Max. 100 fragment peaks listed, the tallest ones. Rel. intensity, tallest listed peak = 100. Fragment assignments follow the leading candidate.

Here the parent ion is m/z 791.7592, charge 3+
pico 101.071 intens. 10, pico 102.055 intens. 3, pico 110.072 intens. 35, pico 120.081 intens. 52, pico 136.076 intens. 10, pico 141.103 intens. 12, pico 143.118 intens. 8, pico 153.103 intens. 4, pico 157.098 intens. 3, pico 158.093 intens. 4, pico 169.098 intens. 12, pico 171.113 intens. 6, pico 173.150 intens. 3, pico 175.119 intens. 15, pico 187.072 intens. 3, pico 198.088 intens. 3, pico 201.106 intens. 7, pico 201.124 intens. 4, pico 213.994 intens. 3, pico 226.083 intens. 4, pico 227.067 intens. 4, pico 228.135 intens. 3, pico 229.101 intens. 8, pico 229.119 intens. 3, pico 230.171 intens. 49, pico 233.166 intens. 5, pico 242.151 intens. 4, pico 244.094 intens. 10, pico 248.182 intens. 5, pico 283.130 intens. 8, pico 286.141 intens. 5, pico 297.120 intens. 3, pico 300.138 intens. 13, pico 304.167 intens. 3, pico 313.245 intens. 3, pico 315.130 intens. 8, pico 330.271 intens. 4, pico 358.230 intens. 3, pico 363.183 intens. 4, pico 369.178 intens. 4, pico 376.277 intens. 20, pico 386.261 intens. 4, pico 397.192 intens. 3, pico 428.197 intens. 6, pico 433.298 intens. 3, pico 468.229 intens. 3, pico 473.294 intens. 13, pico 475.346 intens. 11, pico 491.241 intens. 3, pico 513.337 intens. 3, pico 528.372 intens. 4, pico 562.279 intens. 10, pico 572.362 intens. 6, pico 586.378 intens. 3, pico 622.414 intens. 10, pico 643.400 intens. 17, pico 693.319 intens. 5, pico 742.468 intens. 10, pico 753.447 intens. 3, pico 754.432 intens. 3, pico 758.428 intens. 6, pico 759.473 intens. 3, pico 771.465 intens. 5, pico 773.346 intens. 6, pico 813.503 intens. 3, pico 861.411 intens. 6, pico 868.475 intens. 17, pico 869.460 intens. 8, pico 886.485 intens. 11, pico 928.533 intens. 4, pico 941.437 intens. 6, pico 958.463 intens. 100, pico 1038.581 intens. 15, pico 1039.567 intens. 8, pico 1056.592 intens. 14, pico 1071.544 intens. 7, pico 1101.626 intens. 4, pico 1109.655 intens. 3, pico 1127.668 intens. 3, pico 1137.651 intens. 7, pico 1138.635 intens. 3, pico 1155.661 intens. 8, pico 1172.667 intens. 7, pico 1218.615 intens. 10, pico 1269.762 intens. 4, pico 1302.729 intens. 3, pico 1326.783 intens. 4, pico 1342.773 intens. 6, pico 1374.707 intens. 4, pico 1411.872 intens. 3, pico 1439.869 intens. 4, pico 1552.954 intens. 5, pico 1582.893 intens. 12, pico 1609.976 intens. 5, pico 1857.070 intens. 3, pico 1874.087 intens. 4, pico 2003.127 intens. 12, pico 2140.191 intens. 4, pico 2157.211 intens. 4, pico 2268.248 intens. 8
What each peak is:
m/z 175.119: y1 +R
m/z 363.183: y3 +GM
m/z 491.241: y4 +Q
m/z 562.279: y5 +A
m/z 693.319: y6 +M
m/z 861.411: y8 +AP
m/z 958.463: y9 +P
m/z 1071.544: y10 +I
m/z 1218.615: y11 +F
m/z 1374.707: y13 +GV
m/z 244.094: b2 +QD
m/z 315.130: b3 +A
m/z 771.465: b5 +VK[+229.1629]
m/z 886.485: b6 +D
m/z 1056.592: b8 +LG
m/z 1155.661: b9 +V
m/z 1302.729: b10 +F
m/z 158.093: y1-NH3
m/z 773.346: y7-NH3
m/z 941.437: y9-NH3
m/z 226.083: b2-H2O
m/z 227.067: b2-NH3
m/z 297.120: b3-H2O
m/z 753.447: b5-H2O
m/z 754.432: b5-NH3
m/z 868.475: b6-H2O
m/z 869.460: b6-NH3
m/z 1038.581: b8-H2O
m/z 1039.567: b8-NH3
m/z 1137.651: b9-H2O
m/z 1138.635: b9-NH3
m/z 101.071: a1
m/z 1127.668: a9
m/z 141.103: internal-PA-CO
m/z 143.118: internal-AV-CO
m/z 157.098: internal-GV
m/z 169.098: internal-PA
m/z 171.113: internal-AV
m/z 187.072: internal-DA
m/z 201.106: internal-PM-CO
m/z 201.124: internal-DL-CO
m/z 229.101: internal-PM
m/z 229.119: internal-DL
m/z 286.141: internal-DAV
m/z 300.138: internal-APM
m/z 304.167: internal-GVF
m/z 397.192: internal-PAPM
m/z 428.197: internal-PMAQ
m/z 468.229: internal-PAPMA
m/z 473.294: internal-K[+229.1629]D
m/z 528.372: internal-AVK[+229.1629]
m/z 572.362: internal-VK[+229.1629]D
m/z 586.378: internal-K[+229.1629]DL
m/z 643.400: internal-DAVK[+229.1629]
m/z 120.081: immonium F
m/z 230.171: cleaved tag
Potential peptides:
1. QDAVK[+229.1629]DLGVFIPAPMAQGMR | high
PTMs: a TMT 6/10/11-plex tag on K5 | Error: +0.4 ppm | Matched intensity: 68% | Bonds covered: 15 of 19 | Organism: Homo sapiens | Neutral mass: 2372.256 Da

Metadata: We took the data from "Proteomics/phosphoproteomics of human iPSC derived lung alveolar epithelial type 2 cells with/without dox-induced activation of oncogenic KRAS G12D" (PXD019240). Taxon: Homo sapiens. The sample: strain: iPSC line with NKX2-1 GFP and SFTPC tdTomato reporters; material: iPSC-derived alveolar epithelial type 2 cells; genotype: doxycycline-inducible KRAS G12D in AAVS1; extract: whole proteome; tmt mix: doxycycline vs vehicle. Digestion enzyme: trypsin. Analysis was carried out on Q Exactive HF-X. Processing: isotope clusters collapsed and converted to charge 1; other peaks left as measured.